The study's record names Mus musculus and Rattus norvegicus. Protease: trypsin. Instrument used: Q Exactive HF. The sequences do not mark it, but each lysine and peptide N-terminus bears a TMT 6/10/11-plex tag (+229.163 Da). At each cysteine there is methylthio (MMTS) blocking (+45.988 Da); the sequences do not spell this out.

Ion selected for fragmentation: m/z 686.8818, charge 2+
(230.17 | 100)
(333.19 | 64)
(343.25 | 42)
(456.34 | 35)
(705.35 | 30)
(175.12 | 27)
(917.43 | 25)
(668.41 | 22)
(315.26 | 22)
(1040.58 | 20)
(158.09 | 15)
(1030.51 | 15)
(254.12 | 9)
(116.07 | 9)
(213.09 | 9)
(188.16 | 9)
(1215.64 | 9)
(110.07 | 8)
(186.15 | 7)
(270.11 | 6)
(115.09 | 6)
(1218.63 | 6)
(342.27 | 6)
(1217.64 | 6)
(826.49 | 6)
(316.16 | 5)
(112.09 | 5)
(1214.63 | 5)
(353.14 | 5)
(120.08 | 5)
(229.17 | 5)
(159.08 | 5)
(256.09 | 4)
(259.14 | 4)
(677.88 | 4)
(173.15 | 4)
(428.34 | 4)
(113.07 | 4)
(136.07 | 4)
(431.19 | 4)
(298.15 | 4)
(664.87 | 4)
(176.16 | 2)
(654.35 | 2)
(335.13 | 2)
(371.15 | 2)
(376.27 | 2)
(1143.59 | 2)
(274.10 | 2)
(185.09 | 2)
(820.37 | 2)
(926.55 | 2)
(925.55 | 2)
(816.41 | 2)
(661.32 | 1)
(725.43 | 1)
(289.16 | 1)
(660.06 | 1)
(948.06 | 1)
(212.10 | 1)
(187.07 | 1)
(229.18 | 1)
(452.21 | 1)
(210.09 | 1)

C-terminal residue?
Arginine, written R.

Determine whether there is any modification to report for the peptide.
No modification to report.

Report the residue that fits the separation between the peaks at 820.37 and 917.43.
The difference is 97.06, which corresponds to proline (P), residue mass 97.05.

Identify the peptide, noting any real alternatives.
ILPDGTVDGTR
Confidence in the match: 99%

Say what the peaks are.
R-NH3 immonium at 112.09; y1-NH3 at 158.09; internal GT at 159.08; y1 at 175.12; internal PD-CO at 185.09; internal PD at 213.09; tag ion at 230.17; internal DGT-H2O at 256.09; y2-NH3 at 259.14; internal PDG at 270.11; internal DGT at 274.10; a1 at 315.26; y3-NH3 at 316.16; y3 at 333.19; b1 at 343.25; internal PDGT at 371.15; a2 at 428.34; y4-NH3 at 431.19; b2 at 456.34; b4 at 668.41; parent-H2O^2 at 677.88; y7 at 705.35; b5 at 725.43; y8 at 820.37; b6 at 826.49; y9 at 917.43; b7 at 925.55; b7 M+1 at 926.55; y10 at 1030.51; b8 at 1040.58